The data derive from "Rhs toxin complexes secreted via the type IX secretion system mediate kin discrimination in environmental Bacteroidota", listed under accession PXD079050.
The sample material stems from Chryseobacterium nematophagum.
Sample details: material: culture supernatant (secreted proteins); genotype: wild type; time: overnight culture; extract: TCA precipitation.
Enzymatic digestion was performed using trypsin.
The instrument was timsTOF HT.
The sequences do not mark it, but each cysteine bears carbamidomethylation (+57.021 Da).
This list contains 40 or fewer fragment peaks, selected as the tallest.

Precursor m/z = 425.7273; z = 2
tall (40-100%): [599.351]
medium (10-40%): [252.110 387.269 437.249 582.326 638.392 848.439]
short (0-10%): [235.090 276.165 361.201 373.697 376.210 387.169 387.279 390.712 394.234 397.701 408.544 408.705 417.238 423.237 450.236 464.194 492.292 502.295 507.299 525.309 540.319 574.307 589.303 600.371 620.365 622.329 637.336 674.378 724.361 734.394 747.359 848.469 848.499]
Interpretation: NHPDLVR
Chance of being right: 0.75
Peak assignments: 599.351: y5; 387.269: y3; 582.326: y5-NH3; 252.110: b2; 502.295: y4; 464.194: b4